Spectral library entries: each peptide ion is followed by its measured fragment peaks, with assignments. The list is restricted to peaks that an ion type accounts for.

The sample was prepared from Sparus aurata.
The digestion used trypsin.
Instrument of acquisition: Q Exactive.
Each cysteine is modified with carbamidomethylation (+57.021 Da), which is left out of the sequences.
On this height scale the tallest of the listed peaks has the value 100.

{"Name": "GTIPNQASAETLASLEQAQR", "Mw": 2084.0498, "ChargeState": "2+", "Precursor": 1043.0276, "peak_mz": [212.103, 254.150, 340.162, 411.199, 502.271, 744.399, 831.430, 902.465, 907.453, 1015.554, 1116.602, 1245.645, 1316.678, 1403.719, 1474.752, 1602.801, 1813.903], "height": [41, 33, 86, 34, 25, 23, 74, 78, 30, 27, 80, 68, 64, 100, 98, 44, 61], "assignment": ["int PN", "b3-H2O", "int PNQ", "int PNQA", "y4", "y6", "y7", "y8", "y17++", "y9", "y10", "y11", "y12", "y13", "y14", "y15", "y17"]}
P(correct): 99%

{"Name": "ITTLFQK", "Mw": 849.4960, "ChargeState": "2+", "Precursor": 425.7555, "peak_mz": [74.060, 84.045, 84.081, 86.097, 101.071, 120.080, 129.102, 130.086, 147.112, 187.143, 197.128, 215.138, 257.160, 258.144, 275.170, 298.174, 422.237, 535.321, 636.368, 737.411], "height": [23, 12, 15, 100, 9, 10, 28, 10, 18, 13, 3, 8, 4, 7, 5, 3, 5, 2, 6, 4], "assignment": ["immonium T", "immonium Q-NH3", "immonium K-NH3", "immonium L/I", "immonium Q", "immonium F", "y1-H2O", "y1-NH3", "y1", "a2", "b2-H2O", "b2", "y2-H2O", "y2-NH3", "y2", "b3-H2O", "y3", "y4", "y5", "y6"]}
P(correct): 98%

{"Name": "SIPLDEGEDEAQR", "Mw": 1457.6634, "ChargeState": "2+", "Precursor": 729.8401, "peak_mz": [101.071, 102.055, 112.087, 173.128, 175.118, 183.112, 201.123, 326.170, 455.213, 503.255, 618.279, 629.778, 677.308, 686.313, 804.345, 933.386, 1048.413, 1161.503], "height": [24, 23, 12, 73, 100, 15, 44, 38, 16, 19, 15, 13, 21, 28, 28, 15, 42, 13], "assignment": ["immonium Q", "immonium E", "immonium R-NH3", "a2", "y1", "b2-H2O", "b2", "int PLD", "int PLDE", "y4", "y5", "y11++", "y12-H2O++", "y12++", "y7", "y8", "y9", "y10"]}
P(correct): 99%

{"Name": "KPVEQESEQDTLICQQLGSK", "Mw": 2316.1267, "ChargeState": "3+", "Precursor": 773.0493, "peak_mz": [234.144, 291.165, 404.248, 417.153, 636.289, 660.364, 711.362, 820.394, 927.438, 933.477, 1046.562, 1055.494, 1170.518, 1253.555, 1271.567, 1384.649], "height": [24, 30, 24, 14, 25, 21, 18, 100, 27, 81, 22, 13, 13, 16, 13, 16], "assignment": ["y2", "y3", "y4", "int CQQ", "b11++", "y6", "b6", "y7", "b8", "y8", "y9", "b9", "b10", "b11-H2O", "b11", "b12"]}
P(correct): 99%

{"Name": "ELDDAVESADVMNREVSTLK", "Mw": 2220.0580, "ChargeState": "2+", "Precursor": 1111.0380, "peak_mz": [225.123, 260.197, 302.098, 361.243, 448.276, 455.177, 473.186, 526.214, 544.224, 625.284, 643.291, 874.941, 932.456, 1077.567, 1102.531, 1176.638, 1291.670, 1292.667, 1362.713, 1449.730, 1450.734, 1578.781, 1579.781], "height": [14, 15, 12, 21, 39, 34, 10, 30, 34, 9, 25, 23, 18, 23, 100, 38, 24, 29, 13, 24, 36, 40, 55], "assignment": ["b2-H2O", "y2", "int DDA", "y3", "y4", "b4-H2O", "b4", "b5-H2O", "b5", "b6-H2O", "b6", "y16++", "y17++", "y9", "parent-NH3++", "y10", "y11", "y11 13C", "y12", "y13", "y13 13C", "y14", "y14 13C"]}
P(correct): 99%